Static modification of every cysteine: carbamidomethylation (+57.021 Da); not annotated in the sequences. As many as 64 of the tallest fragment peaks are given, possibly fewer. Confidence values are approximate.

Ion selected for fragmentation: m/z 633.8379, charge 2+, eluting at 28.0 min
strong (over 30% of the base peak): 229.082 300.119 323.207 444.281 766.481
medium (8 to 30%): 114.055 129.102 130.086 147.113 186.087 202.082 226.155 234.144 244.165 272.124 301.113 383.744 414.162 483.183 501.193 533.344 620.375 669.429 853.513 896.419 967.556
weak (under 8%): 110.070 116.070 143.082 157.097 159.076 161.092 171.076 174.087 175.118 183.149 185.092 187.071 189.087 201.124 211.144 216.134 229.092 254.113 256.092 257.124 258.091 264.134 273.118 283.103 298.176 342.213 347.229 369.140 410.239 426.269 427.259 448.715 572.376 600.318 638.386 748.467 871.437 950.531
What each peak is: y1 +K = 147.113, y2 +S = 234.144, y3 +L = 347.229, y4 +P = 444.281, y5 +K = 572.376, y6 +P = 669.429, y7 +P = 766.481, y7^2+ = 383.744, y8 +S = 853.513, y8^2+ = 427.259, y9 +N = 967.556, b1 +[Acetyl]-A = 114.055, b2 +D = 229.082, b3 +A = 300.119, b4 +N = 414.162, b5 +S = 501.193, y1-H2O = 129.102, y1-NH3 = 130.086, y2-H2O = 216.134, y4-H2O = 426.269, y7-H2O = 748.467, y9-NH3 = 950.531, b5-H2O = 483.183, a3 = 272.124, internal-SP-CO = 157.097, internal-DA-CO = 159.076, internal-NS-CO = 174.087, internal-PL-CO = 183.149, internal-SP = 185.092, internal-AN = 186.087, internal-DA = 187.071, internal-LS = 201.124, internal-NS = 202.082, internal-PL = 211.144, internal-PK = 226.155, internal-ANS = 273.118, internal-PLS = 298.176, internal-DAN = 301.113, internal-PPK = 323.207, internal-SPPK = 410.239, internal-PPKPL = 533.344, internal-PPKPLS = 620.375
Best hit: [Acetyl]-ADANSPPKPLSK
Conf.: 99%
Molecular formula: C55H91N15O19
Calculated mass: 1265.6616 Da
Protein match: DNA (cytosine-5)-methyltransferase 1 (DNMT1, P26358)
Position in protein: 123-134
Protein's organism: Homo sapiens
Stretches of unproven order: none

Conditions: Taxonomy: Homo sapiens. Conditions of this sample: clinical group: histologically normal; time: adult; material: B cells; extract: basic reversed-phase peptide fractionation; method: basic reversed-phase fractionation, LTQ Orbitrap Elite; fraction: 17. For these spectra the fragmentation method was HCD.